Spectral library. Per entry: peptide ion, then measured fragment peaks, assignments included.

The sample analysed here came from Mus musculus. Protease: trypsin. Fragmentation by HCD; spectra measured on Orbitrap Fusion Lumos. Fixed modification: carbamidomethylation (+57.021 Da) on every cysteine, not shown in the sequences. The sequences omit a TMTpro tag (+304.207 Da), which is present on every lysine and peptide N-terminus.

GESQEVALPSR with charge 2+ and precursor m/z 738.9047
110.071	3	?
111.703	3	?
143.917	3	?
147.384	4	?
149.068	5	?
149.104	5	?
149.113	5	?
149.122	8	?
149.130	14	?
149.140	22	?
149.149	44	?
149.159	18	?
149.169	12	?
149.178	7	?
149.186	6	?
149.195	5	?
149.204	5	?
151.221	4	?
153.277	3	?
158.964	10	?
175.120	20	y1
178.053	4	?
178.254	10	?
178.263	35	?
200.615	4	?
205.420	4	?
230.170	13	?
288.237	4	?
305.256	5	?
323.225	13	?
338.238	7	?
342.177	14	y3-NH3
359.204	19	y3
472.286	6	y4
481.566	4	?
491.280	9	b2
543.326	8	y5
562.347	5	?
642.396	13	y6
652.347	5	?
705.863	6	?
706.372	7	b4
706.865	37	?
729.904	8	precursor-H2O++
732.298	5	?
771.442	6	y7
835.413	17	b5
934.486	11	b6
986.533	11	y9
1005.521	23	b7
1118.608	12	b8
1247.640	13	?
1253.594	7	?
1255.601	7	?
1257.604	9	?
1301.657	14	?
1302.654	17	?
1316.665	24	?
1318.680	20	?
1319.674	94	?
1320.677	100	?
1322.674	18	?
1347.671	10	?
1363.468	5	?
How sure: 0.99

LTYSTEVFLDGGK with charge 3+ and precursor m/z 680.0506
102.055	16	immonium E
110.071	11	?
120.081	45	immonium F
136.076	17	immonium Y
153.066	5	?
175.119	7	?
178.255	8	?
178.265	12	?
183.113	5	?
197.100	5	?
213.087	8	TE-H2O internal
219.149	5	VF-CO internal
229.118	5	EV internal
230.170	15	?
231.098	6	TE internal
233.165	18	FL-CO internal
247.144	5	VF internal
261.160	7	FL internal
305.214	10	intact tag
332.703	9	?
376.186	6	EVF internal
376.219	8	?
388.288	6	?
417.738	48	?
418.298	15	b1
426.743	19	?
429.221	6	?
451.320	28	y1
482.259	22	?
491.264	32	?
501.336	8	b2-H2O
508.342	28	y2
519.346	29	b2
544.132	86	?
565.363	77	y3
595.874	13	?
596.666	5	?
620.343	6	?
623.871	4	?
630.829	6	?
641.328	5	?
649.839	5	?
652.414	11	?
662.386	7	y4-H2O
664.402	5	b3-H2O
670.850	33	?
682.410	28	b3
701.951	8	?
720.380	16	?
751.431	14	b4-H2O
769.442	25	b4
793.475	27	y5
852.479	34	b5-H2O
857.439	8	?
870.490	17	b5
940.545	10	y6
971.537	6	a6
981.521	12	b6-H2O
986.476	5	?
999.532	100	b6
1098.600	38	b7
1162.606	8	?
1245.657	6	?
1315.641	5	?
How sure: 0.99

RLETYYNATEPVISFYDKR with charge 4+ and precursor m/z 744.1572
120.081	9	immonium F
136.076	39	immonium Y
169.097	12	?
169.134	21	PV-CO internal
175.119	21	y1
178.259	24	?
197.129	23	PV internal
230.170	16	?
258.145	32	?
304.214	100	y2++
352.226	10	b3++
388.288	16	?
402.750	10	b4++
447.287	12	?
449.296	10	?
470.283	18	?
484.282	14	b5++
551.814	13	?
560.311	10	y6++
565.814	22	b6++
607.422	22	y2
608.835	11	?
616.853	23	y7++
622.834	68	b7++
644.357	15	?
658.354	47	b8++
686.865	13	?
699.870	30	b9-H2O++
708.877	38	b9++
714.913	92	y9++
733.400	8	?
739.653	13	precursor-H2O++++
739.901	21	precursor-NH3++++
740.152	25	precursor-NH3++++ M+1
751.384	10	?
759.400	13	?
764.393	32	b10-H2O++
773.398	96	b10++
779.433	16	y10++
787.468	11	b4-NH3
821.925	21	b11++
822.415	11	?
829.957	25	y11++
865.476	16	y12++
871.458	28	b12++
902.994	12	?
922.497	11	y13++
938.493	27	?
938.828	54	?
948.828	9	?
950.528	12	b5-NH3
962.498	11	?
967.559	10	b5
1119.613	23	y6
1130.616	9	b6
1184.594	9	?
1232.704	11	y7
1244.664	10	b7
1268.683	14	?
1271.694	17	?
1327.169	9	?
1330.178	11	?
1428.820	15	y9
1545.786	21	b10
How sure: 0.99

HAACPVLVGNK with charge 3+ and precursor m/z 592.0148
110.071	3	immonium H
169.134	36	PV-CO internal
178.053	3	?
178.264	8	?
185.165	7	VL-CO internal
197.129	16	PV internal
210.025	4	?
213.160	3	VL internal
221.640	9	b1++
228.135	4	?
230.170	13	?
257.159	15	b2++
278.681	3	?
292.677	11	b3++
301.191	4	?
305.215	16	intact tag
310.213	11	PVL internal
322.240	9	?
323.225	5	?
326.687	3	?
327.188	90	?
329.165	4	?
341.218	2	?
353.721	3	?
357.159	10	CPV internal
358.695	39	?
363.688	3	b4-H2O++
364.179	3	?
372.191	6	?
372.693	100	b4++
375.715	21	?
388.288	12	?
414.279	3	a1
421.219	19	b5++
442.274	17	b1
451.321	29	y1
456.756	55	?
470.250	5	?
470.754	63	b6++
513.311	20	b2
527.294	8	b7++
538.354	3	?
556.353	4	a3
560.370	3	?
565.363	21	y2
582.886	11	?
584.348	38	b3
605.359	6	y3-NH3
621.381	3	?
622.385	93	y3
653.370	29	?
704.430	3	y4-NH3
716.383	9	a4
720.452	3	?
721.454	44	y4
729.421	4	?
744.379	59	b4
834.538	23	y5
861.540	7	?
912.503	3	a6
940.502	8	b6
1026.599	3	?
1030.659	4	y7
1053.582	3	b7
How sure: 0.99